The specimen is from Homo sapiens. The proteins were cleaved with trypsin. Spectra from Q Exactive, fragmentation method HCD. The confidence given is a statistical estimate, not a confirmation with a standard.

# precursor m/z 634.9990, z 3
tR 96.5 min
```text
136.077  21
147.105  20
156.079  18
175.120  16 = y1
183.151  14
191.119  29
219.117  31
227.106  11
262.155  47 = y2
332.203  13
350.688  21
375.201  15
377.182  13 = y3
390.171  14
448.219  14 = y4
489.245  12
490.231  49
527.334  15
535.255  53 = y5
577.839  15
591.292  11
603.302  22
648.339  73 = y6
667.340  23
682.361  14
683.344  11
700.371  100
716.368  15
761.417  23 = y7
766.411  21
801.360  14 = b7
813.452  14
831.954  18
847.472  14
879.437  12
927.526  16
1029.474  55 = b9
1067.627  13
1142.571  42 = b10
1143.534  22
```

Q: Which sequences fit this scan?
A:
  SVHFQDSLDLILSADSR (99%)

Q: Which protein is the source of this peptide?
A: Nucleolar protein 10 (NOL10, Q9BSC4), residues 277 to 293.

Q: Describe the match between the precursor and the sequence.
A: The theoretical m/z is 634.9900, which gives an error of +14.1 ppm.